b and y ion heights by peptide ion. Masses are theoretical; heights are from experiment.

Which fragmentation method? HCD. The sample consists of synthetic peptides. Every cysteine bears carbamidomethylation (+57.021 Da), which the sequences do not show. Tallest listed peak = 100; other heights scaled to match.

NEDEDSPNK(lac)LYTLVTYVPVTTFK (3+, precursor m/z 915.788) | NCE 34
moz:147.113 rel:4 ion:y1
moz:244.093 rel:21 ion:b2
moz:294.181 rel:6 ion:y2
moz:298.176 rel:9 ion:y5++
moz:346.703 rel:3 ion:y6++
moz:359.120 rel:7 ion:b3
moz:395.229 rel:10 ion:y3
moz:396.237 rel:3 ion:y7++
moz:488.162 rel:7 ion:b4
moz:496.277 rel:26 ion:y4
moz:551.220 rel:17 ion:b9++
moz:595.345 rel:3 ion:y5
moz:603.189 rel:6 ion:b5
moz:607.762 rel:4 ion:b10++
moz:689.294 rel:2 ion:b11++
moz:690.221 rel:12 ion:b6
moz:692.398 rel:100 ion:y6
moz:739.818 rel:2 ion:b12++
moz:791.466 rel:27 ion:y7
moz:901.317 rel:5 ion:b8
moz:954.529 rel:27 ion:y8
moz:1055.577 rel:46 ion:y9
moz:1101.433 rel:21 ion:b9
moz:1129.601 rel:3 ion:y19++
moz:1154.646 rel:24 ion:y10
moz:1214.517 rel:12 ion:b10
moz:1267.730 rel:7 ion:y11
moz:1368.777 rel:5 ion:y12
moz:1377.580 rel:3 ion:b11
moz:1478.628 rel:3 ion:b12
moz:1531.841 rel:3 ion:y13

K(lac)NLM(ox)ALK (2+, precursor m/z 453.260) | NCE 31
moz:147.113 rel:100 ion:y1
moz:260.197 rel:25 ion:y2
moz:315.166 rel:50 ion:b2
moz:323.665 rel:2 ion:b5++
moz:331.234 rel:26 ion:y3
moz:428.250 rel:22 ion:b3
moz:478.269 rel:27 ion:y4
moz:575.286 rel:12 ion:b4
moz:591.353 rel:46 ion:y5
moz:646.323 rel:14 ion:b5
moz:705.396 rel:63 ion:y6
moz:759.407 rel:5 ion:b6

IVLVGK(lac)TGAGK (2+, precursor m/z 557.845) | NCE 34
moz:147.113 rel:10 ion:y1
moz:204.134 rel:7 ion:y2
moz:213.160 rel:92 ion:b2
moz:275.171 rel:2 ion:y3
moz:326.244 rel:24 ion:b3
moz:332.193 rel:17 ion:y4
moz:395.227 rel:4 ion:y8++
moz:433.241 rel:27 ion:y5
moz:451.769 rel:4 ion:y9++
moz:633.357 rel:8 ion:y6
moz:690.378 rel:98 ion:y7
moz:789.446 rel:57 ion:y8
moz:902.531 rel:100 ion:y9
moz:1001.599 rel:11 ion:y10

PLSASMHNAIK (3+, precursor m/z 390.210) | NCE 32
moz:147.113 rel:100 ion:y1
moz:211.144 rel:8 ion:b2
moz:260.197 rel:9 ion:y2
moz:291.672 rel:2 ion:y5++
moz:298.176 rel:1 ion:b3
moz:331.234 rel:1 ion:y3
moz:357.192 rel:5 ion:y6++
moz:369.213 rel:1 ion:b4
moz:400.708 rel:3 ion:y7++
moz:419.697 rel:1 ion:b8++
moz:436.226 rel:4 ion:y8++
moz:445.277 rel:4 ion:y4
moz:455.216 rel:1 ion:b9++
moz:456.245 rel:1 ion:b5
moz:479.742 rel:7 ion:y9++
moz:511.758 rel:1 ion:b10++
moz:536.284 rel:10 ion:y10++
moz:582.336 rel:3 ion:y5
moz:587.286 rel:2 ion:b6
moz:713.376 rel:4 ion:y6
moz:800.408 rel:5 ion:y7
moz:838.388 rel:1 ion:b8
moz:871.445 rel:1 ion:y8
moz:909.425 rel:1 ion:b9
moz:958.477 rel:2 ion:y9